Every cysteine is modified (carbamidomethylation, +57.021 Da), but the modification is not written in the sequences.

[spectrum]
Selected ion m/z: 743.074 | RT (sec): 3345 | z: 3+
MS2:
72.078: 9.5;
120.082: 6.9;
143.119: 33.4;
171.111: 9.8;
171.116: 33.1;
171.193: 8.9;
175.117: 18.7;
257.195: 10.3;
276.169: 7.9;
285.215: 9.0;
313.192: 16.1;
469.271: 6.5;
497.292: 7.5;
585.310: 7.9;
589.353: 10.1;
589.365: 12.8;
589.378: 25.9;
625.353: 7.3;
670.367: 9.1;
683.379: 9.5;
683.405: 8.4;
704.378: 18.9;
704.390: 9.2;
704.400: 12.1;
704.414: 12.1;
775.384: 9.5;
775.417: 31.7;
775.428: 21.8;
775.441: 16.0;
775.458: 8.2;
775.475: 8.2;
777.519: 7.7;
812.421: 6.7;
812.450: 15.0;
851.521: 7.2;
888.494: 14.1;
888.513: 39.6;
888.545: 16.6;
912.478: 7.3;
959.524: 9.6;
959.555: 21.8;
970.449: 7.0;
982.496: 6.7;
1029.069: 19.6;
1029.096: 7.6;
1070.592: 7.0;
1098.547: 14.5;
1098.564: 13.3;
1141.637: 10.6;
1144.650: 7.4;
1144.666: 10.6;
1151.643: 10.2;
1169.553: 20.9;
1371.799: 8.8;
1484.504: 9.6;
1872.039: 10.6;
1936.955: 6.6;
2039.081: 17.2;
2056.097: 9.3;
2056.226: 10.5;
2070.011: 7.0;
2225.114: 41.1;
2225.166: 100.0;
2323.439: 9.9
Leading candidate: AVPSKLAWETGQALADSLLTR (0.90)
Mods: none | Chemical formula: C99H163N27O31 | Monoisotopic mass: 2226.2008 Da | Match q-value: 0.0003 | Precursor neutral mass: 2226.200 Da
Fragment annotation:
  72.078 V immonium
  143.119 a2+
  171.111 b2+
  175.117 y1+
  276.169 y2+
  589.365 y5+
  670.367 b13++
  704.390 y6+
  775.428 y7+
  888.513 y8+
  959.555 y9+
  1029.069 y19++
  1070.592 y10-NH3+
  1144.650 y11+
  2039.081 y19-H2O+

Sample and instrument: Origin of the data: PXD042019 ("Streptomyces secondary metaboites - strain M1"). Sampled organism(s): Streptomyces globisporus. Experimental condition: strain: M1 (rhizosphere isolate); material: mycelium (intracellular proteins); time: 3 days; extract: tryptic/Lys-C peptides of TCA-precipitated protein. The digesting enzyme was trypsin. Spectra from TripleTOF 5600.